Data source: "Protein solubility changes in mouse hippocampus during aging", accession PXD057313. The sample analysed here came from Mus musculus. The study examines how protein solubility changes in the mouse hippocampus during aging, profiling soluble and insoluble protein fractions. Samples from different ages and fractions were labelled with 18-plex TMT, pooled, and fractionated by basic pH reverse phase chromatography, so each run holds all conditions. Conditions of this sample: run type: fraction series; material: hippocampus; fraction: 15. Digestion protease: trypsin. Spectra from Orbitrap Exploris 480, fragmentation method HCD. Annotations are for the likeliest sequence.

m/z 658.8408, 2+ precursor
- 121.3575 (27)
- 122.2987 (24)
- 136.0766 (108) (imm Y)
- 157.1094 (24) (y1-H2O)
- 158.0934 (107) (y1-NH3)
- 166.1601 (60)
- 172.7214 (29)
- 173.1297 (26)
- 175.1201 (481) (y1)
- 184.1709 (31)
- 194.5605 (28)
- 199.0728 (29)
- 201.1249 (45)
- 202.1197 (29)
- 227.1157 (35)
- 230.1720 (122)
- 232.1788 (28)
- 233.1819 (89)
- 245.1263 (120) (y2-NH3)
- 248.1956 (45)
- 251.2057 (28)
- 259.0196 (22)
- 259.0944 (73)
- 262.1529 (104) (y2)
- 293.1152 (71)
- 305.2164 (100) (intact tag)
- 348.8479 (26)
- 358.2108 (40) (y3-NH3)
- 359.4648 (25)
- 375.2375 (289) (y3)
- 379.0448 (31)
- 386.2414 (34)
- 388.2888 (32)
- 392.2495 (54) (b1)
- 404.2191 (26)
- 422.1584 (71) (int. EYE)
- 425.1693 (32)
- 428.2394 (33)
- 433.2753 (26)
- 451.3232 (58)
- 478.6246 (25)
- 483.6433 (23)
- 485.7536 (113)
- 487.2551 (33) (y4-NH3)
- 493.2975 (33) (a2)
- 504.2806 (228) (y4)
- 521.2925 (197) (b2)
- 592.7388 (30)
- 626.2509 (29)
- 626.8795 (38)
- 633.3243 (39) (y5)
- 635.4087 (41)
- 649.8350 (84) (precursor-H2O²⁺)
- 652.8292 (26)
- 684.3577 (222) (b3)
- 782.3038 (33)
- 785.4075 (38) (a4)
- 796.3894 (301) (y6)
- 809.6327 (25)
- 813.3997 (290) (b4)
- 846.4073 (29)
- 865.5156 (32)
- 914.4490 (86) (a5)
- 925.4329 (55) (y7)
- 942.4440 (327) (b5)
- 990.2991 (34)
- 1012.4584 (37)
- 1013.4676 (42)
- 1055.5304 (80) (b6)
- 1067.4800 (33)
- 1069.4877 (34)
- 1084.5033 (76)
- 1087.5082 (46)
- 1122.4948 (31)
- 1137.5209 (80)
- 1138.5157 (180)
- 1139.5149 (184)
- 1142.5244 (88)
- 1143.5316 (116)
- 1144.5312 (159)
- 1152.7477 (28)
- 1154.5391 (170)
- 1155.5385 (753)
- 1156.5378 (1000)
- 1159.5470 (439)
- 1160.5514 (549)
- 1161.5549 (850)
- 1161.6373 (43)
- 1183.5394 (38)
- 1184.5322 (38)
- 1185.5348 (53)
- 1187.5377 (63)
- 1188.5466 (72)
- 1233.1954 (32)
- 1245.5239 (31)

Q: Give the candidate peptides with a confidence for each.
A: [TMTpro]-SEYEELSR
Conf.: 99%
Could also be: none

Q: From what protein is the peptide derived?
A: Short transient receptor potential channel 4 (Trpc4, Q9QUQ5), residues 239 to 246.

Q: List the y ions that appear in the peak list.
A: y1, y2, y3, y4, y5, y6 and y7.